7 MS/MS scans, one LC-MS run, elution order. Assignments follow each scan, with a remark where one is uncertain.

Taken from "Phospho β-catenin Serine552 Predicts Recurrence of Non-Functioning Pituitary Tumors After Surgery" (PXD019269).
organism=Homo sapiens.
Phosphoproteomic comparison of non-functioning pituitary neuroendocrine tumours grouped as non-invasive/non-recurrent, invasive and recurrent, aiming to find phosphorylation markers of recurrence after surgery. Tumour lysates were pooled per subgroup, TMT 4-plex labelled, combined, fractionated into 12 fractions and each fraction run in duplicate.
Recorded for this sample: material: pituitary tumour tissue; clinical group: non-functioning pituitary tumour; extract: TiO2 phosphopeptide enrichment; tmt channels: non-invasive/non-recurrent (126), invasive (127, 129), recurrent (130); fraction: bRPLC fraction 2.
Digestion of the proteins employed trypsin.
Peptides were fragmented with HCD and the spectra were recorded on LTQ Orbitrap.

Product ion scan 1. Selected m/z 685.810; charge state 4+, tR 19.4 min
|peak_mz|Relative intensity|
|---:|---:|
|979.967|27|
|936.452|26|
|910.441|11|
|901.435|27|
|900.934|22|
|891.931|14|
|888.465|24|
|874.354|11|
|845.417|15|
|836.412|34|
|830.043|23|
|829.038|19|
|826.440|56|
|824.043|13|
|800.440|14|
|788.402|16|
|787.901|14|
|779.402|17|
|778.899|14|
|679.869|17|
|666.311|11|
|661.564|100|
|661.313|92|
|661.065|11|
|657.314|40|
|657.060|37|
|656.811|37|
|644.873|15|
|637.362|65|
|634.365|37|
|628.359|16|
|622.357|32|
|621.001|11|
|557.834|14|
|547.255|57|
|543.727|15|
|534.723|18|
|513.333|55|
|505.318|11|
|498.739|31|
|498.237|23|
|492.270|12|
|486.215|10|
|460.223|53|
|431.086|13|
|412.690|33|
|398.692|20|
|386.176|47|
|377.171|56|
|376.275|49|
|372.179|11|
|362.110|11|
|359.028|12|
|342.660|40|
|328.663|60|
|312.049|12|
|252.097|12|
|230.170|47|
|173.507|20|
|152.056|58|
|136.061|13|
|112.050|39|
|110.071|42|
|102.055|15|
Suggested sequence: [TMT6plex]-DDSHSAEDS[Phospho]EDEK[TMT6plex]EDHK[TMT6plex]
Posterior probability: 0.80
Alternative assignments: [TMT6plex]-DDSHS[Phospho]AEDSEDEK[TMT6plex]EDHK[TMT6plex] [0.20]
The site of the modification is ambiguous.
Fragment matches, taking the likeliest candidate: {"imm. E": 102.055, "imm. H": 110.071, "whole tag": 230.170, "b(4)++": 342.660, "y(1)+": 376.275, "b(5)-H2O++": 377.171, "b(5)++": 386.176, "b(6)-H2O++": 412.690, "b(2)+": 460.223, "b(7)++": 486.215, "y(2)+": 513.333, "b(8)-H2O++": 534.723, "b(8)++": 543.727, "b(3)+": 547.255, "y(5)++": 557.834, "y(6)++": 622.357, "y(3)+": 628.359, "prec-H3PO4++++": 661.313, "prec-H3PO4++++ M+1": 661.564, "y(7)++": 679.869, "y(9)-H3PO4++": 778.899, "y(9)-H3PO4++ M+1": 779.402, "y(10)-H3PO4++": 836.412, "y(11)-H3PO4++": 900.934, "y(11)-H3PO4++ M+1": 901.435, "y(12)-H3PO4++": 936.452, "y(13)-H3PO4++": 979.967}

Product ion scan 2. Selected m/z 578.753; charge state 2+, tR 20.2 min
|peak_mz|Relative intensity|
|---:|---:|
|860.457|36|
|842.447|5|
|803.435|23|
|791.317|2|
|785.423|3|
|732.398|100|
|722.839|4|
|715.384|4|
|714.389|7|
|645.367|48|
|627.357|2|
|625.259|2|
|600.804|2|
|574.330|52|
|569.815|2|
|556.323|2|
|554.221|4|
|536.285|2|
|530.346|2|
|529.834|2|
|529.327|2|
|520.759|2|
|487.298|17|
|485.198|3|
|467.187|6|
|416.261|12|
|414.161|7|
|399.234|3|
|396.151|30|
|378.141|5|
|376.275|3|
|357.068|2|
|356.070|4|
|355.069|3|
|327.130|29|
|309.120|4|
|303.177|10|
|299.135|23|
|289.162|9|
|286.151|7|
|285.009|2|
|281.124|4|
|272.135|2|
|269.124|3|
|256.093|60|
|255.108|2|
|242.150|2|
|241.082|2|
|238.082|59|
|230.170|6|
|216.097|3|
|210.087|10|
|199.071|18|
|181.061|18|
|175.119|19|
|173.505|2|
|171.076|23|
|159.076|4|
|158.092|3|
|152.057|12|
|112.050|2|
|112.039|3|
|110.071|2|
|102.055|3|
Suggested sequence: [Acetyl]-SS[Phospho]GASASALQR
Posterior probability: 0.75
Alternative assignments: [Acetyl]-S[Phospho]SGASASALQR [0.25]
The site of the modification is ambiguous.
Fragment matches, taking the likeliest candidate: {"a(1)+": 102.055, "y(1)-NH3+": 158.092, "internal AS": 159.076, "y(1)+": 175.119, "b(2)-H3PO4+": 199.071, "internal GAS": 216.097, "internal LQ": 242.150, "b(3)-H3PO4+": 256.093, "y(2)-NH3+": 286.151, "y(2)+": 303.177, "b(4)-H3PO4+": 327.130, "y(3)-NH3+": 399.234, "b(5)-H3PO4+": 414.161, "y(3)+": 416.261, "b(6)-H3PO4+": 485.198, "y(4)+": 487.298, "y(5)-H2O+": 556.323, "y(5)+": 574.330, "y(6)-H2O+": 627.357, "y(6)+": 645.367, "y(7)-H2O+": 714.389, "y(7)+": 732.398, "y(8)-H2O+": 785.423, "y(8)+": 803.435, "y(9)-H2O+": 842.447, "y(9)+": 860.457}

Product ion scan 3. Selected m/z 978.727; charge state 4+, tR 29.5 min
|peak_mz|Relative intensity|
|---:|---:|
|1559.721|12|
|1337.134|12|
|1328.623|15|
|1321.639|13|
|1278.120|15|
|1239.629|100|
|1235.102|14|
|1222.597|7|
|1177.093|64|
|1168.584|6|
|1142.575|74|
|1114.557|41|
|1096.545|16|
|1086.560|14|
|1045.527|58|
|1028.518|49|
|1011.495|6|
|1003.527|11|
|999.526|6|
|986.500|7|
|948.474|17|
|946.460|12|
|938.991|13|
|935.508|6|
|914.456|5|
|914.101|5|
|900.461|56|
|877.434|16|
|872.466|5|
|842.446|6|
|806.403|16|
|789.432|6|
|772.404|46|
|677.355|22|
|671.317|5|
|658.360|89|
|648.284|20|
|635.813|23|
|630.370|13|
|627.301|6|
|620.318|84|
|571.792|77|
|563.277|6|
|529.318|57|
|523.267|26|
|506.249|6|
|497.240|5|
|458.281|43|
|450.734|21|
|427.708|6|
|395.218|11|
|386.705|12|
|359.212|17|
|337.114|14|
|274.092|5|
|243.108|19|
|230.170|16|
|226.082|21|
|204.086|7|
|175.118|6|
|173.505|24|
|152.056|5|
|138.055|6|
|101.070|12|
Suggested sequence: [TMT6plex]-EVAENQQNQSSDPEEEK[TMT6plex]GSQPPPAAESQSSLR
Posterior probability: 0.99
Backbone bonds with an ion: 19 of 31
Fragment matches: {"imm. Q": 101.070, "y(1)+": 175.118, "whole tag": 230.170, "internal NQ": 243.108, "b(1)+": 359.212, "b(2)+": 458.281, "y(10)++": 523.267, "b(3)+": 529.318, "y(11)-NH3++": 563.277, "y(11)++": 571.792, "y(12)++": 620.318, "a(4)+": 630.370, "b(4)+": 658.360, "y(6)+": 677.355, "b(5)+": 772.404, "y(7)+": 806.403, "internal PEEEK[TMT6plex]": 842.446, "a(6)+": 872.466, "y(8)+": 877.434, "b(6)+": 900.461, "y(9)+": 948.474, "y(17)++": 999.526, "b(7)-NH3+": 1011.495, "b(7)+": 1028.518, "y(10)+": 1045.527, "y(20)-NH3++": 1168.584, "y(20)++": 1177.093, "y(12)-NH3+": 1222.597, "y(12)+": 1239.629, "y(22)++": 1278.120, "y(23)++": 1321.639, "b(20)-NH3++": 1328.623, "b(20)++": 1337.134, "b(12)+": 1559.721}

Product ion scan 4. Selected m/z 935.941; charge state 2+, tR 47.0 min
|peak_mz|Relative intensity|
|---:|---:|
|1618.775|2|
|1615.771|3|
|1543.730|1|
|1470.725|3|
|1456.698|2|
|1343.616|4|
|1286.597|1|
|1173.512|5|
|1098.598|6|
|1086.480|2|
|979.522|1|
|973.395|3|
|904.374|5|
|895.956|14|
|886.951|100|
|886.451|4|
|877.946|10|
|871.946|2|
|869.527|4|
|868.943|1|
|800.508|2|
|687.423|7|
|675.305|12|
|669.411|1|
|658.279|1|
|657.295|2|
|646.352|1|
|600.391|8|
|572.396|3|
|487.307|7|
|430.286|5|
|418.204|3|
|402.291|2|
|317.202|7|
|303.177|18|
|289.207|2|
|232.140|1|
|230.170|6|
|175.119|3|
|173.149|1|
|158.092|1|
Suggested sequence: [TMT6plex]-SLGLSLS[Phospho]GGDQEDAGR
Posterior probability: 0.99
Backbone bonds with an ion: 12 of 15
Fragment matches: {"y(1)-NH3+": 158.092, "y(1)+": 175.119, "whole tag": 230.170, "y(2)+": 232.140, "a(1)+": 289.207, "y(3)+": 303.177, "b(1)+": 317.202, "a(2)+": 402.291, "y(4)+": 418.204, "b(2)+": 430.286, "b(3)+": 487.307, "a(4)+": 572.396, "b(4)+": 600.391, "y(6)-H2O+": 657.295, "y(6)-NH3+": 658.279, "b(5)-H2O+": 669.411, "y(6)+": 675.305, "b(5)+": 687.423, "b(6)+": 800.508, "b(7)-H3PO4+": 869.527, "prec-H3PO4++": 886.951, "y(9)+": 904.374, "y(10)-H3PO4+": 973.395, "y(11)-H3PO4+": 1086.480, "b(10)-H3PO4+": 1098.598, "y(12)-H3PO4+": 1173.512, "y(13)-H3PO4+": 1286.597, "y(14)-H3PO4+": 1343.616, "y(15)-H3PO4+": 1456.698, "b(13)-H3PO4+": 1470.725}

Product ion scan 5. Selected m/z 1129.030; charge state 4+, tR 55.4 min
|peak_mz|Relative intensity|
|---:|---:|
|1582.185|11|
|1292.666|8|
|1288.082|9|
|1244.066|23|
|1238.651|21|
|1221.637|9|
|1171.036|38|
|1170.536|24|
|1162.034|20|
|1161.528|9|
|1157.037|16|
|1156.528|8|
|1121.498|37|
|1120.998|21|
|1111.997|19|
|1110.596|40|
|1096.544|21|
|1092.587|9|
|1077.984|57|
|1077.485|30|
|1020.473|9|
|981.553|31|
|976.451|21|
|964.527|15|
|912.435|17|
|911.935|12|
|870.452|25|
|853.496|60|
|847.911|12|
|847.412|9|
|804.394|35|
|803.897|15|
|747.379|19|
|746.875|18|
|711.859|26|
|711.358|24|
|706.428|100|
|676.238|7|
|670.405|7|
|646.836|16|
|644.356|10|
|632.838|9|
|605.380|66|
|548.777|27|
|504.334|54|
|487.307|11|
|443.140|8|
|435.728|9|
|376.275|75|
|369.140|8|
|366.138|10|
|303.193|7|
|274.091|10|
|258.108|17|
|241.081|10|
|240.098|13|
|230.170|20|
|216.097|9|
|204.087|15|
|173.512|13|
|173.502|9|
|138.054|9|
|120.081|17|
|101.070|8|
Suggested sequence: [TMT6plex]-EREPEPEPVEANSEESDSVFSENTEDLQEQFTTQK[TMT6plex]
Posterior probability: 0.99
Backbone bonds with an ion: 22 of 34
Fragment matches: {"imm. Q": 101.070, "imm. F": 120.081, "internal NT": 216.097, "whole tag": 230.170, "internal QE-H2O": 240.098, "internal QE": 258.108, "y(3)++": 303.193, "y(1)+": 376.275, "b(5)++": 435.728, "y(2)-NH3+": 487.307, "y(2)+": 504.334, "b(7)++": 548.777, "y(3)+": 605.380, "b(3)+": 644.356, "b(9)++": 646.836, "y(4)+": 706.428, "b(10)++": 711.358, "b(10)++ M+1": 711.859, "b(11)++": 746.875, "b(11)++ M+1": 747.379, "b(12)++": 803.897, "b(13)++": 847.412, "b(13)++ M+1": 847.911, "y(5)+": 853.496, "b(5)+": 870.452, "b(14)++": 911.935, "b(14)++ M+1": 912.435, "y(6)-NH3+": 964.527, "b(15)++": 976.451, "y(6)+": 981.553, "b(17)++": 1077.485, "b(17)++ M+1": 1077.984, "y(7)-H2O+": 1092.587, "b(7)+": 1096.544, "y(7)+": 1110.596, "b(18)-H2O++": 1111.997, "b(18)++": 1120.998, "b(18)++ M+1": 1121.498, "b(19)-H2O++": 1161.528, "b(19)-H2O++ M+1": 1162.034, "b(19)++": 1170.536, "b(19)++ M+1": 1171.036, "y(8)-NH3+": 1221.637, "y(8)+": 1238.651, "b(20)++": 1244.066, "b(9)+": 1292.666}

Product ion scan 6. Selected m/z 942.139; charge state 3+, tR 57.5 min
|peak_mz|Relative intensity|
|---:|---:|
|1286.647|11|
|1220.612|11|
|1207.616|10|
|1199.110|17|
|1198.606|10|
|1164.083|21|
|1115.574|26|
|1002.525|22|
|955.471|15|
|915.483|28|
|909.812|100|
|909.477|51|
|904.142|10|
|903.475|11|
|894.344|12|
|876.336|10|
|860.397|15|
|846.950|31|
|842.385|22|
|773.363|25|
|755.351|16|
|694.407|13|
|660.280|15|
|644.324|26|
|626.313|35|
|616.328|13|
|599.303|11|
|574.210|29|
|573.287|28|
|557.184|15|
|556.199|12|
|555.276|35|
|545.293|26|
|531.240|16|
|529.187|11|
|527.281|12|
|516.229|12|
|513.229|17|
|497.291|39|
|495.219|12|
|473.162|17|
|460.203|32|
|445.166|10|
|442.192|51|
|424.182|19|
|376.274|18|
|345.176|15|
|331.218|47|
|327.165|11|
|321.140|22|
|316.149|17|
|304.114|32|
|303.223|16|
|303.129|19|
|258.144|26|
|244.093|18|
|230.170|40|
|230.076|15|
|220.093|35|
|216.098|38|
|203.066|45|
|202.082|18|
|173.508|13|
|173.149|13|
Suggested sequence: [TMT6plex]-TPS[Phospho]PEPVDK[TMT6plex]DFYSEFGNK[TMT6plex]
Posterior probability: 0.90
Backbone bonds with an ion: 7 of 17
Fragment matches: {"whole tag": 230.170, "a(1)+": 303.223, "b(1)+": 331.218, "y(1)+": 376.274, "b(3)-H3PO4+": 497.291, "y(4)+": 694.407, "y(10)++": 846.950, "prec-H3PO4+++": 909.477, "prec-H3PO4+++ M+1": 909.812, "y(13)++": 1002.525, "y(15)++": 1115.574, "y(17)-H3PO4++": 1198.606, "y(17)-H3PO4++ M+1": 1199.110, "y(8)+": 1220.612}

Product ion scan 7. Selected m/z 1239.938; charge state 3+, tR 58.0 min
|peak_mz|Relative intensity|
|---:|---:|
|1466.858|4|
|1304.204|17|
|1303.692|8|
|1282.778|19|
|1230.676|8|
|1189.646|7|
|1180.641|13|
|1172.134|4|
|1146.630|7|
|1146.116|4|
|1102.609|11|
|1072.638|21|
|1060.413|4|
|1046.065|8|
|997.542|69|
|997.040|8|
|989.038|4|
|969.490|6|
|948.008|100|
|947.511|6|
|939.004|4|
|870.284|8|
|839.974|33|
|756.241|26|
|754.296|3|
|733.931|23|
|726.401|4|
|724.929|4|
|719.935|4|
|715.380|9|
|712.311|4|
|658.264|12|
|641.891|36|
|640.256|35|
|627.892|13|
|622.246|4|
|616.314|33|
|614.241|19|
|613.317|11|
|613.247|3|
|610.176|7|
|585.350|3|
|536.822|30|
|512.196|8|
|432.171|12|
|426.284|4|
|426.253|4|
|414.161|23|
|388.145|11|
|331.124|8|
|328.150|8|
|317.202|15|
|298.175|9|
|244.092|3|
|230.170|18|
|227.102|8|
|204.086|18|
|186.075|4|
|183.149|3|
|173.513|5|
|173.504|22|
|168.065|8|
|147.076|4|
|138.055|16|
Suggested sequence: [TMT6plex]-SPSDVK[TMT6plex]PLPSPDTDVPLSSVEIENPETS[Phospho]DQ
Posterior probability: 0.90
Alternative assignments: [TMT6plex]-SPSDVK[TMT6plex]PLPSPDTDVPLSSVEIENPET[Phospho]SDQ [0.10]
The site of the modification is ambiguous.
Backbone bonds with an ion: 18 of 29
Fragment matches, taking the likeliest candidate: {"y(1)+": 147.076, "internal PE": 227.102, "whole tag": 230.170, "y(2)-H2O+": 244.092, "internal LPS": 298.175, "b(1)+": 317.202, "internal PET": 328.150, "y(3)-H3PO4+": 331.124, "y(4)-H3PO4+": 432.171, "b(6)++": 536.822, "b(7)++": 585.350, "internal PETS[Phospho]D": 610.176, "internal PSPDTD": 613.247, "internal PLSSVE": 613.317, "b(4)+": 616.314, "b(8)++": 641.891, "y(6)-H3PO4+": 658.264, "b(5)+": 715.380, "b(10)-H2O++": 724.929, "b(10)++": 733.931, "y(6)+": 756.241, "b(12)++": 839.974, "y(7)+": 870.284, "b(14)-H2O++": 939.004, "b(14)++": 948.008, "b(15)-NH3++": 989.038, "b(15)++": 997.542, "b(16)++": 1046.065, "b(6)+": 1072.638, "b(17)++": 1102.609, "b(18)++": 1146.116, "b(19)-H2O++": 1180.641, "b(19)++": 1189.646, "b(20)-NH3++": 1230.676, "b(8)+": 1282.778, "b(21)++": 1303.692, "b(21)++ M+1": 1304.204, "b(10)+": 1466.858}